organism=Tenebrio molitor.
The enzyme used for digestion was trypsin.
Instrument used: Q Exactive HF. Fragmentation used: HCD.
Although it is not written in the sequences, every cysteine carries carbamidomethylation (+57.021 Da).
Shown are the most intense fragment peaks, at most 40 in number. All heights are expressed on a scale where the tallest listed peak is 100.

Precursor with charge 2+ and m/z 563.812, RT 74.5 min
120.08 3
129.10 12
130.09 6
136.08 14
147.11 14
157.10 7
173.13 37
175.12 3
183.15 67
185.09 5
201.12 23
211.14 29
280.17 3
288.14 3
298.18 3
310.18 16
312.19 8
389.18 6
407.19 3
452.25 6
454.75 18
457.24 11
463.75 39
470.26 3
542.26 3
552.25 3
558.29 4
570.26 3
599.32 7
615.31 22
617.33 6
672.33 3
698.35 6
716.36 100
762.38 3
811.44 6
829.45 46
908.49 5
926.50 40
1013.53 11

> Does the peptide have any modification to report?
None to report.

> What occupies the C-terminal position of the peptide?
That is lysine (K).

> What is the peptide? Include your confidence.
  ISPLTGTFYK [99%]

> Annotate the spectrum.
120.08 (immonium F); 129.10 (y1-H2O); 130.09 (y1-NH3); 136.08 (immonium Y); 147.11 (y1); 157.10 (int SP-CO); 173.13 (a2); 183.15 (int PL-CO); 185.09 (int SP); 201.12 (b2); 211.14 (int PL); 280.17 (b3-H2O); 298.18 (b3); 310.18 (y2); 312.19 (int PLT); 407.19 (int TGTF); 454.75 (y8-H2O++); 457.24 (y3); 463.75 (y8++); 470.26 (int PLTGT); 558.29 (y4); 615.31 (y5); 617.33 (int PLTGTF); 698.35 (y6-H2O); 716.36 (y6); 811.44 (y7-H2O); 829.45 (y7); 908.49 (y8-H2O); 926.50 (y8); 1013.53 (y9)